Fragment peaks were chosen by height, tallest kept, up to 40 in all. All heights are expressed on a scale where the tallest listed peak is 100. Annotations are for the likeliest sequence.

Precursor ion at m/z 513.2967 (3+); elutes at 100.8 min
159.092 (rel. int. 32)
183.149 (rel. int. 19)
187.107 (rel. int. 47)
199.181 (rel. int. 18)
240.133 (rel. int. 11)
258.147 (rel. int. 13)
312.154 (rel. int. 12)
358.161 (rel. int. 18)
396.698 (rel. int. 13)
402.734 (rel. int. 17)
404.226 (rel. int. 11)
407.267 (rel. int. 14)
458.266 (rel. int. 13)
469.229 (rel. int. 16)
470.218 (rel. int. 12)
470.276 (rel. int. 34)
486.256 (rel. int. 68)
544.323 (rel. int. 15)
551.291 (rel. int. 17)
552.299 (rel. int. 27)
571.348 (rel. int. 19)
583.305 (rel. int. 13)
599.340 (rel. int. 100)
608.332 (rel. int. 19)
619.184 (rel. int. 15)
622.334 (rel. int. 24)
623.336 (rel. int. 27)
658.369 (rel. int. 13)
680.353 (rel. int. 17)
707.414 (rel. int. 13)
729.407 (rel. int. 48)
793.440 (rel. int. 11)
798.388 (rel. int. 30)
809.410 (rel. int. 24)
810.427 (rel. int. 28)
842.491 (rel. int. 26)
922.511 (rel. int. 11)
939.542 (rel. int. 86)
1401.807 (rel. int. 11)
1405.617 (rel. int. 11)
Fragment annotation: 599.340 = b5 | 939.542 = y8 | 486.256 = b4 | 729.407 = y6 | 470.276 = y8++ | 842.491 = y7 | 571.348 = a5 | 358.161 = internal-EDI | 680.353 = internal-PLANHF | 469.229 = b4-NH3 | 544.323 = y4 | 407.267 = y3 | 258.147 = b2 | 658.369 = y5 | 470.218 = internal-ANHF | 922.511 = y8-NH3 | 240.133 = b2-H2O
Putative peptide: KEDIIPLANHFLK
Conf.: 99%
Other candidates: -
Modifications: none
Chemical formula: C72H116N18O19
Calculated mass: 1536.8664 Da
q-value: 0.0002
Organism: Aquifex aeolicus
Measured neutral mass: 1536.868 Da
Order taken from the database: K1-E2, D3-I4, F11-K13

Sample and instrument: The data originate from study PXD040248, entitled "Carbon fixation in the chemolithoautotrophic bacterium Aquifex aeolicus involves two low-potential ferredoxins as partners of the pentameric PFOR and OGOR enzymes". The sample derives from Aquifex aeolicus. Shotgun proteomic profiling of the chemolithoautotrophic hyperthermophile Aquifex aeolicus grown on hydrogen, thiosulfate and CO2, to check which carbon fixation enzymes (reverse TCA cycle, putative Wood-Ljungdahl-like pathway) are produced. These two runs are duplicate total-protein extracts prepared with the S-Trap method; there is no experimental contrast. Experimental condition: strain: VF5; material: cells; medium: SME mineral medium with H2/CO2 and thiosulfate; time: late exponential phase; extract: soluble fraction. Proteins were proteolysed with trypsin. Fragment spectra were generated by HCD and measured on Q Exactive.